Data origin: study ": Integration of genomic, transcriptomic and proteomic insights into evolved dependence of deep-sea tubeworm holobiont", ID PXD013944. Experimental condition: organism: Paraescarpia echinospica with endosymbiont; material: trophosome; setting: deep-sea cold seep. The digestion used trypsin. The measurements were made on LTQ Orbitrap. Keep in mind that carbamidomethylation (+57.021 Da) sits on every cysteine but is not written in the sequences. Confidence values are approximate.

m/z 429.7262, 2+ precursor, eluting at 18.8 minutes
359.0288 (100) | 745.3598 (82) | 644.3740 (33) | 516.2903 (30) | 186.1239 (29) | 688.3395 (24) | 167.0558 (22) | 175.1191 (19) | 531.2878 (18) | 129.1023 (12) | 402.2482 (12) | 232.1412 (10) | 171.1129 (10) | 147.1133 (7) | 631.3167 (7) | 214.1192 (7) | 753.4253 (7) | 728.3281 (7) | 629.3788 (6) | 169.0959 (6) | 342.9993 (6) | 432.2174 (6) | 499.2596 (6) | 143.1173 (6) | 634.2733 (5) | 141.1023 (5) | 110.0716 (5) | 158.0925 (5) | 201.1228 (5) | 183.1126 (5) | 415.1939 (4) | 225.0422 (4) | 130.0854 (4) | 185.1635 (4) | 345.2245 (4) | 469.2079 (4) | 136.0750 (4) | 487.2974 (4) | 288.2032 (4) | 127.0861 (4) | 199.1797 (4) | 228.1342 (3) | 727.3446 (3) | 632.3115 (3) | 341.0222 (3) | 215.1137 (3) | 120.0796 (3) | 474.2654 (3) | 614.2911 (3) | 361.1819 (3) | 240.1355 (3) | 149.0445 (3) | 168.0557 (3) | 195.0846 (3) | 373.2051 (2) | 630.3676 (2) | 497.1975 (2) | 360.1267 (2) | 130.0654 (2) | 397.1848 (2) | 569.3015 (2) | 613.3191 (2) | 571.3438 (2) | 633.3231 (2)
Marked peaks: y1 +R 175.1191 | y2 +G 232.1412 | y3 +I 345.2245 | y4 +G 402.2482 | y5 +N 516.2903 | y6 +D 631.3167 | y7 +G 688.3395 | y8 +G 745.3598 | b2 +LG 171.1129 | b3 +G 228.1342 | y1-NH3 158.0925 | y2-NH3 215.1137 | y5-NH3 499.2596 | y6-NH3 614.2911 | y8-H2O 727.3446 | y8-NH3 728.3281 | b6-NH3 497.1975 | a2 143.1173
Peptide call: LGGDNGIGR 0.99
Modified residues: none
Molecular formula: C34H59N13O13
Mass error: +2.7 ppm
Intensity explained: 39%
Bonds covered: 8 of 8
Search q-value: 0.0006